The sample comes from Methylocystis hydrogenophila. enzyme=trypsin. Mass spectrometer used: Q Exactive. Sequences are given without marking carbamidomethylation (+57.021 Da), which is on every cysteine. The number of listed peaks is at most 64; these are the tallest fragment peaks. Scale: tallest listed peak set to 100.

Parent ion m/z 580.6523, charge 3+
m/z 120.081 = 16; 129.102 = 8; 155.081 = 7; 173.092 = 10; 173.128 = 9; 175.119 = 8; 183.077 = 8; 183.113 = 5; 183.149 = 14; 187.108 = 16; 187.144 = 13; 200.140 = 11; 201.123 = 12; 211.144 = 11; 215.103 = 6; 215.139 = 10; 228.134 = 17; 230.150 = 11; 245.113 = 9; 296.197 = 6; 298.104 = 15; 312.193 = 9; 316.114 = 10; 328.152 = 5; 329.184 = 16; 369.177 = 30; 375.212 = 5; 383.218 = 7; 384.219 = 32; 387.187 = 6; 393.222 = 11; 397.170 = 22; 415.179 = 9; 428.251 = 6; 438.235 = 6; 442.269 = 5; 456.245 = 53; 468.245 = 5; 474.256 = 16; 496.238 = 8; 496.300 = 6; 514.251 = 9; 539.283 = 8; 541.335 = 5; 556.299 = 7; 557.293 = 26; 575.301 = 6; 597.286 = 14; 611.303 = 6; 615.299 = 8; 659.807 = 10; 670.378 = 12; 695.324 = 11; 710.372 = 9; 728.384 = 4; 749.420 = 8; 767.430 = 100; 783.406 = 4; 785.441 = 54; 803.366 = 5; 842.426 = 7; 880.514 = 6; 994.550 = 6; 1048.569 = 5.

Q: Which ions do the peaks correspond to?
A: 767.430 (y7-H2O), 785.441 (y7), 456.245 (y4-H2O), 384.219 (y7-H2O²⁺), 557.293 (y5-H2O), 397.170 (b4-H2O), 228.134 (int. LN), 474.256 (y4), 187.108 (int. DV-CO), 329.184 (int. TLN), 298.104 (b3-H2O), 597.286 (b6-H2O), 183.149 (int. LP-CO), 187.144 (int. TL-CO), 670.378 (y6-H2O), 201.123 (int. VT), 393.222 (y7²⁺), 211.144 (int. LP), 230.150 (y2-H2O), 200.140 (int. LN-CO), 215.139 (int. TL), 316.114 (b3), 173.092 (a2), 710.372 (b7-H2O), 415.179 (b4), 312.193 (int. PLT), 173.128 (int. VT-CO), 514.251 (b5), 183.077 (b2-H2O), 615.299 (b6), 129.102 (y1-H2O), 496.238 (b5-H2O), 842.426 (b8), 994.550 (y9-H2O), 880.514 (y8-H2O), 215.103 (int. DV), 575.301 (y5), 428.251 (int. VTLN), 387.187 (a4), 183.113 (int. VT-H2O), 328.152 (int. TPE), 442.269 (int. TLNL), 728.384 (b7)

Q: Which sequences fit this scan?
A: EADVVTLNLPLTPETK
P(correct): 99%

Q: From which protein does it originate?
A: D-2-hydroxyacid dehydrogenase (F7D13_11770, A0ABX6EJZ0, Methylocystis rosea), residues 192 to 207 (other genes whose proteins hold it: 1).

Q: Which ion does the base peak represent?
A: Peak m/z 767.430 -> y7-H2O: the last 7 residues (PLTPETK), charge 1+ after loss of water.